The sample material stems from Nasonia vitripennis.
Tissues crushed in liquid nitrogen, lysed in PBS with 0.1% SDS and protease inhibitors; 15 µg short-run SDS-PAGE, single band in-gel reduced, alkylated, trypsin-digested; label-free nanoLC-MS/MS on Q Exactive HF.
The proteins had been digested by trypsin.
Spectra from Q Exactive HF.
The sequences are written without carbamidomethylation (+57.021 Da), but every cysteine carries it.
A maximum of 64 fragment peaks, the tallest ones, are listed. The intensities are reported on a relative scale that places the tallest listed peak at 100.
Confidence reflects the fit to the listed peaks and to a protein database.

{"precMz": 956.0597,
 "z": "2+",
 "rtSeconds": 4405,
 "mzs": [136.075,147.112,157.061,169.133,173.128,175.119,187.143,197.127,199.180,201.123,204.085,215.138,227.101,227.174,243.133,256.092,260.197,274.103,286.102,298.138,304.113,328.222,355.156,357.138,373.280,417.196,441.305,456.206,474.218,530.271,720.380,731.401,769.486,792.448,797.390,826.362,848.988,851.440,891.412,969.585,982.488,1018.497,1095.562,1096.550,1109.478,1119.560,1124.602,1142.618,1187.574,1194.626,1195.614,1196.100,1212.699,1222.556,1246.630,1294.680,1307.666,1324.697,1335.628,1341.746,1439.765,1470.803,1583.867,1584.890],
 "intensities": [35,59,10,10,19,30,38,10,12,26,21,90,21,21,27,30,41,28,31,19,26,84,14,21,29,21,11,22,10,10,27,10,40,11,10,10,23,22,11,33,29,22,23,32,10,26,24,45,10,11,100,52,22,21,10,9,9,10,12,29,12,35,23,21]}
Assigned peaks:
- 147.112: y1 +K
- 260.197: y2 +I
- 373.280: y3 +L
- 769.486: y7
- 969.585: y9 +SL
- 1212.699: y11 +DK
- 1341.746: y12 +E
- 1470.803: y13 +E
- 1583.867: y14 +I
- 792.448: y14++
- 848.988: y15++ +I
- 215.138: b2 +TI
- 328.222: b3 +I
- 441.305: b4 +I
- 1142.618: b10
- 1439.765: b13 +PEA
- 720.380: b13++
- 197.127: b2-H2O
- 1124.602: b10-H2O
- 187.143: a2
- 173.128: SL-CO internal
- 199.180: II-CO internal
- 201.123: SL internal
- 227.101: PE internal
- 227.174: II internal
- 243.133: IE internal
- 298.138: PEA internal
First choice: TIIIEEDKSLPEAVLIK - almost certain, 99%
Modifications: none | Chemical formula: C87H151N19O28 | Cleavages seen: 11 of 16 | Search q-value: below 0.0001 | Source protein: Asparagine--tRNA ligase, cytoplasmic (100117945, A0A7M7Q0Y8)